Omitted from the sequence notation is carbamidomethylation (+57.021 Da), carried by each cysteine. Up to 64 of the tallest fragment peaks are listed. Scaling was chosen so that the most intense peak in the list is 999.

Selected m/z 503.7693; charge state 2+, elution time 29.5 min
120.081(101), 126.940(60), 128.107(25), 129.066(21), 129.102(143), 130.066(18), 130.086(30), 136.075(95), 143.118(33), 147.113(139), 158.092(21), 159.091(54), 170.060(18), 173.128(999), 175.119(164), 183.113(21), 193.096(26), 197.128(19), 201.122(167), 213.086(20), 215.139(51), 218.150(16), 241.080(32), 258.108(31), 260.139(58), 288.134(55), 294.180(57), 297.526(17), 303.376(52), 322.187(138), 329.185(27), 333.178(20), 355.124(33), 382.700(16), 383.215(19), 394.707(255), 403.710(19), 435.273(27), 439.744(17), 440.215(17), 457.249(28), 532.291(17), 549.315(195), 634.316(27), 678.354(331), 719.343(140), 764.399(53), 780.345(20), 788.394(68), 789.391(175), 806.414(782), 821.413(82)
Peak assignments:
- 120.081: immonium F
- 158.092: y1-NH3+
- 173.128: a2+
- 175.119: y1+
- 183.113: b2-H2O+
- 201.122: b2+
- 258.108: int. QE
- 322.187: y2+
- 329.185: b3+
- 394.707: y6-H2O++
- 403.710: y6++
- 435.273: y3+
- 440.215: b4-H2O+
- 532.291: y4-NH3+
- 549.315: y4+
- 678.354: y5+
- 788.394: y6-H2O+
- 789.391: y6-NH3+
- 806.414: y6+
Putative IDs: {"SIQENLFR": "99%"}
Precursor error: -0.3 ppm | Matched intensity: 70% | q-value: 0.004 | Order taken from the database: S1-I2

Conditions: Protease for the digest: trypsin. Fragmentation method: HCD.